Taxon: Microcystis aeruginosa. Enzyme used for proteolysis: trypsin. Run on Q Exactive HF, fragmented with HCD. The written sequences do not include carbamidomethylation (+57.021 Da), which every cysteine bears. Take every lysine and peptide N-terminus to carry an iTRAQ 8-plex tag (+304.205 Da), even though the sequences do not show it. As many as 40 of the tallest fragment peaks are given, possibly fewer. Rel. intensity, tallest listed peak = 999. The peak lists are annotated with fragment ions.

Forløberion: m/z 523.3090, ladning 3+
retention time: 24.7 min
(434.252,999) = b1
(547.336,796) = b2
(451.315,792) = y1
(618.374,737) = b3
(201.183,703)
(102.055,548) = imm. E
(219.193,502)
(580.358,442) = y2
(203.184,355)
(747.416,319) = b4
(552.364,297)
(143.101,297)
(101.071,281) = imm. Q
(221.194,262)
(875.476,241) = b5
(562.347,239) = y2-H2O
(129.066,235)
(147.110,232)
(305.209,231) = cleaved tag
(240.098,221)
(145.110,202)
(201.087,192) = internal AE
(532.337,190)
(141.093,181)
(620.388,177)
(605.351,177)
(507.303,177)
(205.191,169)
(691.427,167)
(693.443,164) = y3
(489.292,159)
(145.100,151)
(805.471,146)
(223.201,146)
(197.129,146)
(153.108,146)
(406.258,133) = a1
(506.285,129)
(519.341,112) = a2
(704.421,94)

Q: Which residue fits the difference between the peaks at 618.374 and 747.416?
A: Measured gap 129.042 versus residue mass 129.043: a match to glutamate (E).

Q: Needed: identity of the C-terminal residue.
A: It is lysine (K).

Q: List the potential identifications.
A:
1) ELAEQLEK: 0.99

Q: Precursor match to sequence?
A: The calculated value is m/z 523.3099, and the resulting error is -1.7 ppm.

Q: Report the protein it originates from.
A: NAD(P) transhydrogenase subunit beta (pntB, B0JL21), residues 331 to 338.